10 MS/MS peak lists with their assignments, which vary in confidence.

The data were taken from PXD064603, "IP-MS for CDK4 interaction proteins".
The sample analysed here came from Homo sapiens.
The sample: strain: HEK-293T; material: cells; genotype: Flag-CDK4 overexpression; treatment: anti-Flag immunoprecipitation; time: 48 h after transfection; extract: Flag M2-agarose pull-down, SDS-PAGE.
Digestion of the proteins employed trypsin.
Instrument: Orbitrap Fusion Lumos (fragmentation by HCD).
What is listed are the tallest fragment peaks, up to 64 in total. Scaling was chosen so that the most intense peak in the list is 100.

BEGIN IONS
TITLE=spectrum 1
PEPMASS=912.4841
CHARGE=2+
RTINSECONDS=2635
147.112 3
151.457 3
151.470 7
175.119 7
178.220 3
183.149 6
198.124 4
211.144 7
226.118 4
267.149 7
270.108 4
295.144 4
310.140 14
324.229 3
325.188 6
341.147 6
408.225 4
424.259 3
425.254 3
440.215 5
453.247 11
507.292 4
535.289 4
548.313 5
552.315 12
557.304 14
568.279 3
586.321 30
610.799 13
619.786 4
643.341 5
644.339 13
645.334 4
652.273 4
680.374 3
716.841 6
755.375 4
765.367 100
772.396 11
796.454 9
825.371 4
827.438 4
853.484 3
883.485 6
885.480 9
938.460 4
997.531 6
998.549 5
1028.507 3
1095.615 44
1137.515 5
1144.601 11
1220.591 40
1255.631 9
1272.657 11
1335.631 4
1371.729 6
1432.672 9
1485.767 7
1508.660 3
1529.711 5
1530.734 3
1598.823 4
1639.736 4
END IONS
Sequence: (cam)-APLNVQFNSPLPGDAVK (favoured)
Ion assignments: 147.112 (y(1)), 198.124 (a(2)), 226.118 (b(2)), 270.108 (internal PGD), 325.188 (internal PLN), 341.147 (internal PGDA), 440.215 (internal PGDAV), 453.247 (b(4)), 535.289 (b(5)-NH3), 552.315 (b(5)), 586.321 (y(6)), 680.374 (b(6)), 796.454 (y(8)), 827.438 (b(7)), 883.485 (y(9)), 997.531 (y(10)), 1028.507 (b(9)), 1144.601 (y(11)), 1255.631 (y(12)-NH3), 1272.657 (y(12)), 1371.729 (y(13)), 1485.767 (y(14))

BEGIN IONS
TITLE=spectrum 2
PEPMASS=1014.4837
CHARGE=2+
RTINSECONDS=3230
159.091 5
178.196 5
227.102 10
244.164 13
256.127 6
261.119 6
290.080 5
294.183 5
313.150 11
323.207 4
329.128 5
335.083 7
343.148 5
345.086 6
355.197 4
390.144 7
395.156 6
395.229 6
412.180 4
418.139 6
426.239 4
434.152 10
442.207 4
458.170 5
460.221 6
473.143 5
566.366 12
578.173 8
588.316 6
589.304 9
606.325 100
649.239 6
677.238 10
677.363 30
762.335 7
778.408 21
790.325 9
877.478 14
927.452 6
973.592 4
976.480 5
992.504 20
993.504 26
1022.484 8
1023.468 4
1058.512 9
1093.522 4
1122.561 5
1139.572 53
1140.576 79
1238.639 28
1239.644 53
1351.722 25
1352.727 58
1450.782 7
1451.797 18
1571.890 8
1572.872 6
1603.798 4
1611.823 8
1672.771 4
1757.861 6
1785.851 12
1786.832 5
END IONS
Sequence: GADC(pam)C(cam)VLVFDVTAPNTFK (favoured)
Ion assignments: 290.080 (internal DC(pam)), 294.183 (y(2)), 313.150 (internal PNT), 335.083 (internal C(pam)C(cam)), 390.144 (a(4)), 395.229 (y(3)), 418.139 (b(4)), 434.152 (internal C(pam)C(cam)V), 460.221 (internal PNTF), 578.173 (b(5)), 588.316 (y(5)-H2O), 589.304 (y(5)-NH3), 606.325 (y(5)), 649.239 (a(6)), 677.238 (b(6)), 677.363 (y(6)), 778.408 (y(7)), 790.325 (b(7)), 877.478 (y(8)), 992.504 (y(9)), 1139.572 (y(10)), 1238.639 (y(11)), 1351.722 (y(12)), 1450.782 (y(13))

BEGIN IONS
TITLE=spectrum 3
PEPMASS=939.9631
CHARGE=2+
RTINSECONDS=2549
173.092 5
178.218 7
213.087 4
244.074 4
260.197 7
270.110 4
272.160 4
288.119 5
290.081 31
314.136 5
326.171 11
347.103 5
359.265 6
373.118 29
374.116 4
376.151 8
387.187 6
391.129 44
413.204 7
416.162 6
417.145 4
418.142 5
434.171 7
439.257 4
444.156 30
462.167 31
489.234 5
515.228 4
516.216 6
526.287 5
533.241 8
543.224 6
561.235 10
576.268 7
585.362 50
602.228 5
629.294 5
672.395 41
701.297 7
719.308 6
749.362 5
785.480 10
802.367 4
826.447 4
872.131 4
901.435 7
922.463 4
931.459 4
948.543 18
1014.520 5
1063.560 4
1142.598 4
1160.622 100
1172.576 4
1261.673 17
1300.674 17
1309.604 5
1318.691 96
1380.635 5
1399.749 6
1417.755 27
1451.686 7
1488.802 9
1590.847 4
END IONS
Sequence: C(pam)DTAVGTPDYISPEVLK (favoured)
Ion assignments: 173.092 (internal TA), 213.087 (internal PD), 260.197 (y(2)), 270.110 (internal DTA-H2O), 272.160 (internal TAV), 288.119 (internal DTA), 290.081 (b(2)), 314.136 (internal TPD), 326.171 (internal PEV), 359.265 (y(3)), 373.118 (b(3)-H2O), 376.151 (internal PDY), 387.187 (internal DTAV), 391.129 (b(3)), 413.204 (internal SPEV), 434.171 (a(4)), 439.257 (internal PEVL), 444.156 (b(4)-H2O), 462.167 (b(4)), 489.234 (internal PDYI), 533.241 (a(5)), 543.224 (b(5)-H2O), 561.235 (b(5)), 576.268 (internal PDYIS), 585.362 (y(5)), 672.395 (y(6)), 701.297 (b(7)-H2O), 719.308 (b(7)), 785.480 (y(7)), 931.459 (p-NH3++), 948.543 (y(8)), 1063.560 (y(9)), 1160.622 (y(10)), 1261.673 (y(11)), 1300.674 (y(12)-H2O), 1318.691 (y(12)), 1399.749 (y(13)-H2O), 1417.755 (y(13)), 1488.802 (y(14))

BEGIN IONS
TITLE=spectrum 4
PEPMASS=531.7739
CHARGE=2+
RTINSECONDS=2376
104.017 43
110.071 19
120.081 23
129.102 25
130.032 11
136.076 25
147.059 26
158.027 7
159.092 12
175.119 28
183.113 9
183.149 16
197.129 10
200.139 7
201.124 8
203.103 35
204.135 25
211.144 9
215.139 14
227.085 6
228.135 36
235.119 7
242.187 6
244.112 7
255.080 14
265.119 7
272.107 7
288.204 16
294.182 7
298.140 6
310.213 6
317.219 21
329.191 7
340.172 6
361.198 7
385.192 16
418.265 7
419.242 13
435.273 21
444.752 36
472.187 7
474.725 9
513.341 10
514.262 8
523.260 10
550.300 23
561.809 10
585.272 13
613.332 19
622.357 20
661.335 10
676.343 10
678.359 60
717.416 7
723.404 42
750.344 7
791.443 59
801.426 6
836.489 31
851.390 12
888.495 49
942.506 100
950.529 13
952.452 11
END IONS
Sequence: C(pam)PLQDFLR (probable)
Error: +0.4 ppm; Explained intensity: 34%; From protein: Lysosomal acid phosphatase (ACP2, P11117); Organism: Homo sapiens; Residues the ladder does not order: none
Ion assignments: 120.081 (imm. F), 147.059 (a(1)), 175.119 (y(1)), 244.112 (a(2)), 272.107 (b(2)), 288.204 (y(2)), 385.192 (b(3)), 435.273 (y(3)), 444.752 (y(7)++), 523.260 (p-NH3++), 550.300 (y(4)), 661.335 (y(5)-NH3), 678.359 (y(5)), 791.443 (y(6)), 888.495 (y(7))

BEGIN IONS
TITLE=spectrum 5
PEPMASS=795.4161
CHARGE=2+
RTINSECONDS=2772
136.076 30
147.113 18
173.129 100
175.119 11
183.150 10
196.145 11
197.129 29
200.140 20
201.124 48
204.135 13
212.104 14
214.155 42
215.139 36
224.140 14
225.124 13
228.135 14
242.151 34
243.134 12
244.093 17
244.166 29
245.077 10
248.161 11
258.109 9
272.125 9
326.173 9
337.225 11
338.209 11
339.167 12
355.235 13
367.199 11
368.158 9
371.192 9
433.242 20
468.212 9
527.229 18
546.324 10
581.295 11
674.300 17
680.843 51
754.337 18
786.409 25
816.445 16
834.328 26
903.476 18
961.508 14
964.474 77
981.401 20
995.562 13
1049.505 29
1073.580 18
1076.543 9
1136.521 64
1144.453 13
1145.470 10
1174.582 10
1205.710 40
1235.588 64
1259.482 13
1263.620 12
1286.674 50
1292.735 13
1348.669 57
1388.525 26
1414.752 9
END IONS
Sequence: QIIVD(cam)PLSFSEER (probable)
Error: +5.0 ppm; Explained intensity: 35%; From protein: Catenin alpha-1 (CTNNA1, P35221); Organism: Homo sapiens; Residues the ladder does not order: Q1-I2, P6-L7, S8-E11
Ion assignments: 175.119 (y(1)), 214.155 (a(2)), 224.140 (b(2)-H2O), 225.124 (b(2)-NH3), 242.151 (b(2)), 337.225 (b(3)-H2O), 338.209 (b(3)-NH3), 355.235 (b(3)), 754.337 (y(6)), 786.409 (p-H2O++), 964.474 (y(8)), 1136.521 (y(9)), 1235.588 (y(10)), 1286.674 (b(11)), 1348.669 (y(11))

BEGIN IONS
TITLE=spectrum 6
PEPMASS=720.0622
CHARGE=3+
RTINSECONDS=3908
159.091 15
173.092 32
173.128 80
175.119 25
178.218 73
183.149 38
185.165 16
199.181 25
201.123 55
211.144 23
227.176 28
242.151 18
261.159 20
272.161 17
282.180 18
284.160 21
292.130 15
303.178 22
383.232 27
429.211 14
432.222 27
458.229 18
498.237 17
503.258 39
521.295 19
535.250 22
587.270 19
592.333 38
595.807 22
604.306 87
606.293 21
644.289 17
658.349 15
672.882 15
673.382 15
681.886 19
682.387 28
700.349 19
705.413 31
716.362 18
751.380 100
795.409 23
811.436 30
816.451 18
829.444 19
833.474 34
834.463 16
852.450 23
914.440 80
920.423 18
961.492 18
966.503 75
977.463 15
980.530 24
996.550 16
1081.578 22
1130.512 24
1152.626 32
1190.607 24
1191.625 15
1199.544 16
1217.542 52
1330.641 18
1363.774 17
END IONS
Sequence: GSYQFLVPIATFQIASSLSK via the M+1 peak (probable)
Explained intensity: 18%; From protein: Reduced folate transporter (SLC19A1, P41440); Organism: Homo sapiens; Residues the ladder does not order: G1-V7, P8-I9, S16-K20
Ion assignments: 521.295 (y(5)), 592.333 (y(6)), 672.882 (y(13)-H2O++), 673.382 (y(13)-NH3++), 681.886 (y(13)++), 682.387 (y(13)++ iso1), 705.413 (y(7)), 795.409 (b(7)), 816.451 (y(8)-NH3), 833.474 (y(8)), 980.530 (y(9)), 1081.578 (y(10)), 1152.626 (y(11))

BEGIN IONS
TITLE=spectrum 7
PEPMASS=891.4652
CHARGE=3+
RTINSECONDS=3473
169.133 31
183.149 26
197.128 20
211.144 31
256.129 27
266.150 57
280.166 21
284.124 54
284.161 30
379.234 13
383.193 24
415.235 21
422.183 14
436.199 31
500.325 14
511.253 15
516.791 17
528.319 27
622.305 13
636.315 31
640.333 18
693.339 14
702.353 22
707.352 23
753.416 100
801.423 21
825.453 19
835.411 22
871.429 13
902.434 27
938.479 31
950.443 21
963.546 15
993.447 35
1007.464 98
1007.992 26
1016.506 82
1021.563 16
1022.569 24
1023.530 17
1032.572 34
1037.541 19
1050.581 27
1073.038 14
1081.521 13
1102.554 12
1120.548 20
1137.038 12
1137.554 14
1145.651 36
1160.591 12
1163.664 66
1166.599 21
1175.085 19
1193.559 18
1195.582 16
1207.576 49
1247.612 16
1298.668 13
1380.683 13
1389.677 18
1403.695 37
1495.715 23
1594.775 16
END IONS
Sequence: IPIGFIPLGETSSLSHTLFAE(cam)SGNK (outside chance)
Ion assignments: 183.149 (a(2)), 211.144 (b(2)), 415.235 (internal PIGF), 500.325 (a(5)), 528.319 (b(5)), 825.453 (b(16)++), 902.434 (y(17)-H2O++), 1007.992 (y(19)-NH3++), 1016.506 (y(19)++), 1023.530 (y(9)), 1032.572 (b(20)-H2O++), 1073.038 (y(20)++), 1137.554 (y(21)-H2O++), 1160.591 (y(10)), 1166.599 (y(22)-NH3++), 1175.085 (y(22)++), 1247.612 (y(11))

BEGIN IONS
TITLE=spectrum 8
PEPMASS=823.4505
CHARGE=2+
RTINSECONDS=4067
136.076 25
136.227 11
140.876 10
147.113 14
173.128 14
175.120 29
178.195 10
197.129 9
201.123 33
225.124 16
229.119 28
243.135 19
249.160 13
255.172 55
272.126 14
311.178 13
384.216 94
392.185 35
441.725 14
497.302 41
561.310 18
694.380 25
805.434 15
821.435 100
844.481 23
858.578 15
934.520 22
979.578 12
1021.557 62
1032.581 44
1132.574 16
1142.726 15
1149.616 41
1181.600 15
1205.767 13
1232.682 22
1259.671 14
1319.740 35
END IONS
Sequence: (fo)-LLELQSIGTNNFLR (probable)
Error: +1.8 ppm; Explained intensity: 57%; From protein: Mitochondrial proton/calcium exchanger protein (LETM1, O95202); Organism: Homo sapiens; Residues the ladder does not order: L1-L2, G8-L13
Ion assignments: 173.128 (internal SI-CO), 175.120 (y(1)), 201.123 (internal SI), 225.124 (internal LE-H2O), 243.135 (internal LE), 255.172 (b(2)), 384.216 (b(3)), 497.302 (b(4)), 694.380 (b(6)-H2O), 821.435 (y(7)), 934.520 (y(8)), 1021.557 (y(9)), 1132.574 (y(10)-NH3), 1149.616 (y(10))

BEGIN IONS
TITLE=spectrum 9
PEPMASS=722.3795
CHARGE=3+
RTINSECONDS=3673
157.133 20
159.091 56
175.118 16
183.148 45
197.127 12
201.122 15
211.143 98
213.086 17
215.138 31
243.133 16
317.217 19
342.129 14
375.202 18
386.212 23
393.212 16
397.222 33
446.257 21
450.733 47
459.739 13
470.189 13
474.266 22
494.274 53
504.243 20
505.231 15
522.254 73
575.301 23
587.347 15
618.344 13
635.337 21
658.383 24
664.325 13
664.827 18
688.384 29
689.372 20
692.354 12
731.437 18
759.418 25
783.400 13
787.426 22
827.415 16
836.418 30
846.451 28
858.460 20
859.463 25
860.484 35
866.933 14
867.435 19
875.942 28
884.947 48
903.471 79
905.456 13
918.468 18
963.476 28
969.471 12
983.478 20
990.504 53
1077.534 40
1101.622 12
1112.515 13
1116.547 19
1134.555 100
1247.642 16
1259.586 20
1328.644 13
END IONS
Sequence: (+26)-IAWPPPTELGSSGSALEEGIK (probable)
Error: +5.3 ppm; Explained intensity: 61%; From protein: LIM domain and actin-binding protein 1 (LIMA1, Q9UHB6); Organism: Homo sapiens; Residues the ladder does not order: I1-A2, T7-E8, A15-L16, G19-K21
Ion assignments: 159.091 (imm. W), 183.148 (a(2)), 211.143 (b(2)), 215.138 (internal EL-CO), 243.133 (internal EL), 317.217 (y(3)), 393.212 (internal PPPT), 397.222 (b(3)), 446.257 (y(4)), 494.274 (b(4)), 522.254 (internal PPPTE), 575.301 (y(5)), 635.337 (internal PPPTEL), 688.384 (b(6)), 759.418 (y(7)), 827.415 (y(17)-H2O++), 836.418 (y(17)++), 846.451 (y(8)), 875.942 (y(18)-H2O++), 884.947 (y(18)++), 903.471 (y(9)), 918.468 (b(8)), 969.471 (y(19)-NH3++), 990.504 (y(10)), 1077.534 (y(11)), 1116.547 (y(12)-H2O), 1134.555 (y(12)), 1247.642 (y(13))

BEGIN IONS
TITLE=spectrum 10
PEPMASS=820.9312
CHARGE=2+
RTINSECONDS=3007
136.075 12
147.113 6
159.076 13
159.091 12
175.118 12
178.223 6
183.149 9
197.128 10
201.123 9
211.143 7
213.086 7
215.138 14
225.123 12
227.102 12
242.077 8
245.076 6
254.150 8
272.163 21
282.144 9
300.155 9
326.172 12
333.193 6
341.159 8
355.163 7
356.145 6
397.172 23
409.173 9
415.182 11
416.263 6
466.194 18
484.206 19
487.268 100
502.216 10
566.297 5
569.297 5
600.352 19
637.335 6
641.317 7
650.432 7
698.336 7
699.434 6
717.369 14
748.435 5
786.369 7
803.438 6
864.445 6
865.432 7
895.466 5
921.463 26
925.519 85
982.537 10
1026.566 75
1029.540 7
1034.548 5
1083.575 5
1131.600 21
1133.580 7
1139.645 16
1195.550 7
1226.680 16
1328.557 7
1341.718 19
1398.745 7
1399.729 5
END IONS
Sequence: E(cam)LDSITPEVLPGWK (uncertain); alternatively (cam)-ELDSITPEVLPGWK (outside chance)
These differ only in where the modification sits.
Ion assignments, taking the likeliest candidate: 147.113 (y(1)), 159.076 (a(1)), 159.091 (imm. W), 183.149 (internal LP-CO), 197.128 (internal IT-H2O), 201.123 (internal SI), 211.143 (internal LP), 215.138 (internal IT), 227.102 (internal PE), 272.163 (a(2)), 282.144 (b(2)-H2O), 300.155 (b(2)), 326.172 (internal PEV), 333.193 (y(2)), 341.159 (internal PGW), 397.172 (b(3)-H2O), 415.182 (b(3)), 484.206 (b(4)-H2O), 487.268 (y(4)), 502.216 (b(4)), 600.352 (y(5)), 698.336 (b(6)-H2O), 925.519 (y(8)), 1026.566 (y(9)), 1139.645 (y(10)), 1226.680 (y(11)), 1341.718 (y(12))